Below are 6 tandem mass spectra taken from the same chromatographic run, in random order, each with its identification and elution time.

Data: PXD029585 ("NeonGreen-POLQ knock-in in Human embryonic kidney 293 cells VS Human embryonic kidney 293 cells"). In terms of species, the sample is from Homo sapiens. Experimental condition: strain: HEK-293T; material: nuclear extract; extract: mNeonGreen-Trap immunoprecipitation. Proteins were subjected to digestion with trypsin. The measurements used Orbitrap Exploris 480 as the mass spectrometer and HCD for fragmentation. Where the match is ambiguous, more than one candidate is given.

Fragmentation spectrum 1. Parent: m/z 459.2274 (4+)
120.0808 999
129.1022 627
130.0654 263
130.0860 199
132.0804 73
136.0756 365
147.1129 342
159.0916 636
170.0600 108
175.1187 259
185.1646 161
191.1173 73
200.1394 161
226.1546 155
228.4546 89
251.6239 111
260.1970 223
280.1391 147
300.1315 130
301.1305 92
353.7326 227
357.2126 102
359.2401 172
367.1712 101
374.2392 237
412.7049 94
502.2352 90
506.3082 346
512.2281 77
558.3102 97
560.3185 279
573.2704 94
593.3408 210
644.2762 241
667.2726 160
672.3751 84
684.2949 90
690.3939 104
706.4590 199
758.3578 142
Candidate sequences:
1) AAHSYNPKEFEWNLK (confident)
Identified fragments: 147.1129 [y1 +K]; 260.1970 [y2 +L]; 374.2392 [y3 +N]; 560.3185 [y4 +W]; 280.1391 [b3 +AAH]; 367.1712 [b4 +S]; 644.2762 [b6 +YN]; 573.2704 [b10 2+]; 129.1022 [y1-H2O]; 130.0860 [y1-NH3]; 357.2126 [y3-NH3]; 512.2281 [b5-H2O]; 226.1546 [internal PK]; 301.1305 [internal WN]; 120.0808 [immonium F]; 136.0756 [immonium Y]; 159.0916 [immonium W]
Probably co-isolated: KYDYNPSFAIR (3+), giving 175.1187 [y1]; 359.2401 [y3]; 506.3082 [y4]; 593.3408 [y5]; 684.2949 [b5]; 690.3939 [y6]
tR = 47.7 min

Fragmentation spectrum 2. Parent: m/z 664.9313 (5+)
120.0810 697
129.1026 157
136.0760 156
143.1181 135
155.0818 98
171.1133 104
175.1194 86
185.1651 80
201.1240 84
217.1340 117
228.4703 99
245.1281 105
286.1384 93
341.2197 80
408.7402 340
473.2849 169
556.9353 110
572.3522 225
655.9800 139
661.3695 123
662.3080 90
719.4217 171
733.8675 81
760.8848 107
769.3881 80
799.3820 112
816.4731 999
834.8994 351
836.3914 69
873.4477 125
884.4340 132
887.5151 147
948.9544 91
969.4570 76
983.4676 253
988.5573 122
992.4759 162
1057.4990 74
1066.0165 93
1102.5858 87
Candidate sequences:
1) NFDREIGHKNPSAMAVESFMATAPFVQIGR (confident)
Identified fragments: 175.1194 [y1 +R]; 473.2849 [y4 +QIG]; 572.3522 [y5 +V]; 719.4217 [y6 +F]; 816.4731 [y7 +P]; 408.7402 [y7 2+]; 887.5151 [y8 +A]; 988.5573 [y9 +T]; 969.4570 [b8]; 733.8675 [b13 2+]; 799.3820 [b14 2+ +M]; 834.8994 [b15 2+ +A]; 556.9353 [b15 3+]; 884.4340 [b16 2+ +V]; 948.9544 [b17 2+ +E]; 992.4759 [b18 2+ +S]; 1066.0165 [b19 2+ +F]; 983.4676 [b18-H2O 2+]; 1057.4990 [b19-NH3 2+]; 143.1181 [internal IG-CO]; 171.1133 [internal IG]; 217.1340 [internal PF-CO]; 245.1281 [internal PF]; 341.2197 [internal VQI]; 120.0810 [immonium F]
tR = 76.3 min

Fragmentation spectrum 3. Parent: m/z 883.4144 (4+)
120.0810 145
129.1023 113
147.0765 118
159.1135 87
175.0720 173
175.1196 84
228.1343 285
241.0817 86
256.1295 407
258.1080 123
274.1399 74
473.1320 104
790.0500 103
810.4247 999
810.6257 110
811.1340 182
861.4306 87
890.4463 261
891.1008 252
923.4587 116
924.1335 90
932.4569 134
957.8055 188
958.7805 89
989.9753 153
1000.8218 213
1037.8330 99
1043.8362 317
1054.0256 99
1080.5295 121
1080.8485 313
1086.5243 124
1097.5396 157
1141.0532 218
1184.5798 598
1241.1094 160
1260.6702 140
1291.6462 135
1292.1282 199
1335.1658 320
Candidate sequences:
1) SSVQEECVSTISSSKDEDPLAATREFIEMWR (confident)
Identified fragments: 175.1196 [y1 +R]; 810.4247 [y13 2+]; 932.4569 [y15 2+ +ED]; 989.9753 [y16 2+ +D]; 1054.0256 [y17 2+ +K]; 1097.5396 [y18 2+ +S]; 1141.0532 [y19 2+ +S]; 1184.5798 [y20 2+ +S]; 790.0500 [y20 3+]; 1241.1094 [y21 2+ +I]; 1291.6462 [y22 2+ +T]; 861.4306 [y22 3+]; 1335.1658 [y23 2+ +S]; 890.4463 [y23 3+]; 923.4587 [y24 3+ +V]; 957.8055 [y25 3+ +C]; 1000.8218 [y26 3+ +E]; 1043.8362 [y27 3+ +E]; 1086.5243 [y28 3+ +Q]; 175.0720 [b2 +SS]; 274.1399 [b3 +V]; 256.1295 [b3-H2O]; 147.0765 [a2]; 228.1343 [internal VQ]; 258.1080 [internal QE]; 120.0810 [immonium F]
tR = 91.6 min

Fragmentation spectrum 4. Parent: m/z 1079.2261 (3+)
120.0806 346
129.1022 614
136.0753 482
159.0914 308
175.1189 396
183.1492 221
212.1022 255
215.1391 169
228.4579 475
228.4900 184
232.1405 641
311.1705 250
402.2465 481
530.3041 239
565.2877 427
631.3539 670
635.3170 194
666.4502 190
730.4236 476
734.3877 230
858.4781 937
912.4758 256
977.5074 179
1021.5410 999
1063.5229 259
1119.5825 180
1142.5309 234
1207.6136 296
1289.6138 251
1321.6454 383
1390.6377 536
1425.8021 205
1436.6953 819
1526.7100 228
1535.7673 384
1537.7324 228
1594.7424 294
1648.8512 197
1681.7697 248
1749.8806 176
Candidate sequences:
1) VMKEFVGGNTPNVLTLVDNWYQVTQGIGR (confident)
Identified fragments: 175.1189 [y1 +R]; 232.1405 [y2 +G]; 402.2465 [y4 +GI]; 530.3041 [y5 +Q]; 631.3539 [y6 +T]; 730.4236 [y7 +V]; 858.4781 [y8 +Q]; 1021.5410 [y9 +Y]; 1207.6136 [y10 +W]; 1321.6454 [y11 +N]; 1436.6953 [y12 +D]; 1535.7673 [y13 +V]; 1648.8512 [y14 +L]; 1749.8806 [y15 +T]; 635.3170 [b5]; 734.3877 [b6 +V]; 1063.5229 [b10]; 212.1022 [internal PN]; 215.1391 [internal LT]; 311.1705 [internal PNV]; 120.0806 [immonium F]; 136.0753 [immonium Y]; 159.0914 [immonium W]
tR = 102.1 min

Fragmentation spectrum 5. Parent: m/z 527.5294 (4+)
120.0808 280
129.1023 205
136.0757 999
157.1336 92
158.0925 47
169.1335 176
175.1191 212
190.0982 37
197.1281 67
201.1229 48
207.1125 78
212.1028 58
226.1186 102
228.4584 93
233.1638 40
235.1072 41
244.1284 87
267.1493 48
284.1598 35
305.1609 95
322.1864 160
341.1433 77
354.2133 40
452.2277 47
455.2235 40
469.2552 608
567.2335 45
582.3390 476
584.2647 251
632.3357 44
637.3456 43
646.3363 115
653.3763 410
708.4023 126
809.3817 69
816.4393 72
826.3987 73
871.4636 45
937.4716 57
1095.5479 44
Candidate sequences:
1) KDPNEPQKPVSAYALFFR (confident)
Identified fragments: 175.1191 [y1 +R]; 322.1864 [y2 +F]; 469.2552 [y3 +F]; 582.3390 [y4 +L]; 653.3763 [y5 +A]; 816.4393 [y6 +Y]; 244.1284 [b2 +KD]; 455.2235 [b4 +PN]; 584.2647 [b5 +E]; 809.3817 [b7 +PQ]; 937.4716 [b8 +K]; 646.3363 [b12 2+]; 158.0925 [y1-NH3]; 305.1609 [y2-NH3]; 452.2277 [y3-NH3]; 226.1186 [b2-H2O]; 567.2335 [b5-NH3]; 169.1335 [internal PV-CO]; 197.1281 [internal PV]; 207.1125 [internal AY-CO]; 212.1028 [internal PN]; 235.1072 [internal AY]; 284.1598 [internal PVS]; 341.1433 [internal PNE]; 354.2133 [internal PQK]; 120.0808 [immonium F]; 136.0757 [immonium Y]
tR = 60.8 min

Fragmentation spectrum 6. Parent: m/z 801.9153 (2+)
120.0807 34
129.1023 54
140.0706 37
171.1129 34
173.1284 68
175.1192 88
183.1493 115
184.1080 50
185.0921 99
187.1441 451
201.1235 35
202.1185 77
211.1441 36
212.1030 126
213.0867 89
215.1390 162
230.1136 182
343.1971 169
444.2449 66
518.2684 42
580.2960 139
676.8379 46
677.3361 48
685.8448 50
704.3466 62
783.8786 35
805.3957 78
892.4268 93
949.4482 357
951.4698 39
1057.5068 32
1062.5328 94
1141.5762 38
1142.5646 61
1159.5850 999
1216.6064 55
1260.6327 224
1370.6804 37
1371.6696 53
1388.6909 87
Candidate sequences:
1) TIQTPIGSTWNTQR (confident)
Identified fragments: 175.1192 [y1 +R]; 518.2684 [y4 +NTQ]; 704.3466 [y5 +W]; 805.3957 [y6 +T]; 892.4268 [y7 +S]; 949.4482 [y8 +G]; 1062.5328 [y9 +I]; 1159.5850 [y10 +P]; 580.2960 [y10 2+]; 1260.6327 [y11 +T]; 1388.6909 [y12 +Q]; 215.1390 [b2 +TI]; 343.1971 [b3 +Q]; 444.2449 [b4 +T]; 1141.5762 [y10-H2O]; 1142.5646 [y10-NH3]; 1370.6804 [y12-H2O]; 1371.6696 [y12-NH3]; 685.8448 [y12-H2O 2+]; 187.1441 [a2]; 171.1129 [internal IG]; 183.1493 [internal PI-CO]; 202.1185 [internal QT-CO]; 211.1441 [internal PI]; 212.1030 [internal QT-H2O]; 230.1136 [internal QT]
tR = 55.0 min